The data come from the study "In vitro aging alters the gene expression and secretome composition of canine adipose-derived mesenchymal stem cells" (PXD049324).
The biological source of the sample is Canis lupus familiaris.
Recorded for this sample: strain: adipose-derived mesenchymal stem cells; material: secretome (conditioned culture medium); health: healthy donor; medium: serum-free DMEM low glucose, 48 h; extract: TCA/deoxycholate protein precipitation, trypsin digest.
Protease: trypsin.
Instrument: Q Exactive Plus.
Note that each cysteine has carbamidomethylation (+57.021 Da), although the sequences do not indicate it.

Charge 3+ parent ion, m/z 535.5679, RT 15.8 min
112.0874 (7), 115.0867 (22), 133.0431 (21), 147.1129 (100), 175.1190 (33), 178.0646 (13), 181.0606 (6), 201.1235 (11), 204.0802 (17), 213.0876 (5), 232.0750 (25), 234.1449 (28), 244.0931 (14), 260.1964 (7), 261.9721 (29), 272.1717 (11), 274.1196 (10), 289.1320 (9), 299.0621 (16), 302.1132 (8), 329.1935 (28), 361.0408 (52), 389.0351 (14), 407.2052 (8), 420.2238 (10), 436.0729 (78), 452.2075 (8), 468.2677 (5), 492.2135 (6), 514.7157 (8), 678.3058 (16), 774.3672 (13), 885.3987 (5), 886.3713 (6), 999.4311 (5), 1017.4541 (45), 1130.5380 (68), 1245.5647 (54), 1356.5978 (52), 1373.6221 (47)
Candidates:
  ACQDINECERPGR (prob. 0.99)
Elemental formula: C61H101N23O24S2
Calculated monoisotopic mass: 1603.6831 Da
Precursor error: -0.8 ppm
Share of listed intensity explained: 50%
Cleavages seen: 8 of 12
Precursor neutral mass: 1603.682 Da
Order not shown by the fragments: A1-C2, C8-R10, P11-G12
Explained peaks:
- 1130.5380: y9
- 1245.5647: y10
- 1356.5978: y11-NH3
- 1373.6221: y11
- 1017.4541: y8
- 175.1190: y1
- 329.1935: y3
- 232.0750: b2
- 133.0431: C(cam) immonium
- 204.0802: a2
- 678.3058: y11-H2O++
- 244.0931: internal QD
- 774.3672: y6
- 452.2075: y7++
- 112.0874: R-NH3 immonium
- 468.2677: y4-NH3
- 885.3987: y7-H2O